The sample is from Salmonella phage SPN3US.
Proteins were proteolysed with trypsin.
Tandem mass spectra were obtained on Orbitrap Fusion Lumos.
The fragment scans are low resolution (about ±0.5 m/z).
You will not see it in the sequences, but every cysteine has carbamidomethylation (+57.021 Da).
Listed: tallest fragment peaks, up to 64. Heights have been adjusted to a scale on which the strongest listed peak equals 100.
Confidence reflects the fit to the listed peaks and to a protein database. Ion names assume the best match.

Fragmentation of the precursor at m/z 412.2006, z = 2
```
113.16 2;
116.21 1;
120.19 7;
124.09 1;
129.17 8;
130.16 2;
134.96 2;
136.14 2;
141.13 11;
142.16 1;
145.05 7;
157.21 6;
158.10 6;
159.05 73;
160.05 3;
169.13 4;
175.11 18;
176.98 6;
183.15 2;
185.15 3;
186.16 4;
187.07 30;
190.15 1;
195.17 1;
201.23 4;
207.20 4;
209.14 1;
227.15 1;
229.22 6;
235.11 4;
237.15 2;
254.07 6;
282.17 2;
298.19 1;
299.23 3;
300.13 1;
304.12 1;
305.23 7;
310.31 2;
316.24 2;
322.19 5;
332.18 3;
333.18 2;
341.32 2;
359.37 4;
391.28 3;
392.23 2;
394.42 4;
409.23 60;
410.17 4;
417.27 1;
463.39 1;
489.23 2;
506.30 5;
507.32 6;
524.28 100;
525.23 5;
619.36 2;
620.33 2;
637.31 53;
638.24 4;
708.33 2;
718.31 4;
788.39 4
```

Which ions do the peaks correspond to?
175.11 = y1, 322.19 = y2, 409.23 = y3, 524.28 = y4, 637.31 = y5, 708.33 = y6, 187.07 = b2, 305.23 = y2-17, 391.28 = y3-18, 506.30 = y4-18, 620.33 = y5-17, 169.13 = b2-18, 159.05 = a2, 120.19 = imm. F, 410.17 = y3 isotope, 525.23 = y4 isotope, 638.24 = y5 isotope

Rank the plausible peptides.
DALDSFR (confident)

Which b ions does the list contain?
b2.